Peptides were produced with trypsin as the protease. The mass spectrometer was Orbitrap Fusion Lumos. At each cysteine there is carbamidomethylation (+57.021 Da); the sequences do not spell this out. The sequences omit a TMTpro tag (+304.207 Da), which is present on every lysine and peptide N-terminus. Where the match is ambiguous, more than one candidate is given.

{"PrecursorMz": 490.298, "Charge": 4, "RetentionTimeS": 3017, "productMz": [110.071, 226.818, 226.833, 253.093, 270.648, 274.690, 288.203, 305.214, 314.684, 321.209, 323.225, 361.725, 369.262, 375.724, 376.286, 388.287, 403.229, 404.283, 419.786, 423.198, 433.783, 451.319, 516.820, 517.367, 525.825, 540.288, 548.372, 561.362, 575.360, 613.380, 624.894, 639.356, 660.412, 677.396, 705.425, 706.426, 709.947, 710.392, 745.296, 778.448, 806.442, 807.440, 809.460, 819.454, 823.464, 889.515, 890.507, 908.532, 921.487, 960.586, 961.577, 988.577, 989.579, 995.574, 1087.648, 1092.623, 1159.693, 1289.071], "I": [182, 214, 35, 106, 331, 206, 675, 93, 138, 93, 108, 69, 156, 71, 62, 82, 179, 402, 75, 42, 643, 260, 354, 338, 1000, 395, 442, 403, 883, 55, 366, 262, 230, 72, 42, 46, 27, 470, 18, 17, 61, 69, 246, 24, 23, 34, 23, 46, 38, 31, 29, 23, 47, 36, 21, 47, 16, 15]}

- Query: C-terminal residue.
  The residue is arginine (R).

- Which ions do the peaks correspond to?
  b(4)++ = 525.825, b(5)++ = 575.360, y(2) = 288.203, b(2)++ = 433.783, y(6) = 710.392, y(4) = 540.288, b(6)++ = 624.894, b(4)-H2O++ = 516.820, y(4)++ = 270.648, y(5) = 639.356, y(7) = 809.460, b(7)++ = 660.412, immonium H = 110.071, y(3) = 403.229, b(1)++ = 369.262, internal-HD = 253.093, intact tag = 305.214, y(10) = 1092.623, y(8) = 908.532, internal-AVHD = 423.198, b(8)++ = 709.947

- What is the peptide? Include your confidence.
  KEPSVVAVHDLR
ID confidence: very high, 99%

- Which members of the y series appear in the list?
  y2, y3, y4, y5, y6, y7, y8 and y10.

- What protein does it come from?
  Membrane protein necessary for nodulation/competitiveness (nfeD, Q6MKS8), residues 204 to 215.

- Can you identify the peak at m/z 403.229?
  m/z 403.229: y(3), the last 3 residues (DLR), charge 1+.